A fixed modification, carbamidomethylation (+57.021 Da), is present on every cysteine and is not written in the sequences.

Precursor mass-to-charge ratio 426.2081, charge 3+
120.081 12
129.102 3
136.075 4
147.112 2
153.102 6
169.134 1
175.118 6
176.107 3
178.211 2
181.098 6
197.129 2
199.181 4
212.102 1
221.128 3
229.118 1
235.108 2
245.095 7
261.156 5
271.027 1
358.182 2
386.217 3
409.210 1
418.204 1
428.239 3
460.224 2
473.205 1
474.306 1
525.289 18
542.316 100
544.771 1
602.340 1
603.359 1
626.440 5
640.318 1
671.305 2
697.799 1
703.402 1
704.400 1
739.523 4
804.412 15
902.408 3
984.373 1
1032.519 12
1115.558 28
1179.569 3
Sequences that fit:
1. PM[+15.9949]LDFDPNRR | fairly high
Formula: C54H85N17O17S; Mass error: -0.4 ppm; Matched intensity: 79%; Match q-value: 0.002
Labelled peaks: 175.12 (y1); 542.32 (y4); 804.41 (y6); 460.22 (y7(2+)); 1032.52 (y8); 1179.57 (y9); 245.10 (b2); 358.18 (b3); 473.21 (b4); 428.24 (y3-NH3); 525.29 (y4-NH3); 640.32 (y5-NH3); 902.41 (y7-NH3); 1115.56 (y9-CH4SO); 181.10 (b2-CH4SO); 409.21 (b4-CH4SO); 671.31 (b6-CH4SO); 212.10 (int(PN)); 229.12 (int(LD)); 120.08 (imm. F)

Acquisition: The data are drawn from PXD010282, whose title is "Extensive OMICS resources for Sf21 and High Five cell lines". Species listed for the study: Spodoptera frugiperda and Trichoplusia ni. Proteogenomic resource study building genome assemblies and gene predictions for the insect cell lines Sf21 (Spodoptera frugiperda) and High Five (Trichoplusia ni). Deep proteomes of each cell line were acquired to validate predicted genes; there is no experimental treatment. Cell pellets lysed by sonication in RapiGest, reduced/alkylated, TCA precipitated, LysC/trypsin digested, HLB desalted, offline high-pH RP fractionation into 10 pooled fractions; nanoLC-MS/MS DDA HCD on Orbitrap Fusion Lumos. Sample details: strain: High Five; material: cells; extract: tryptic peptides, high pH reversed-phase prefractionated; method: MaxQuant Andromeda peak list, HCD FTMS. For digestion, trypsin was used. Fragments with a clear isotope pattern were recalculated as singly charged ions.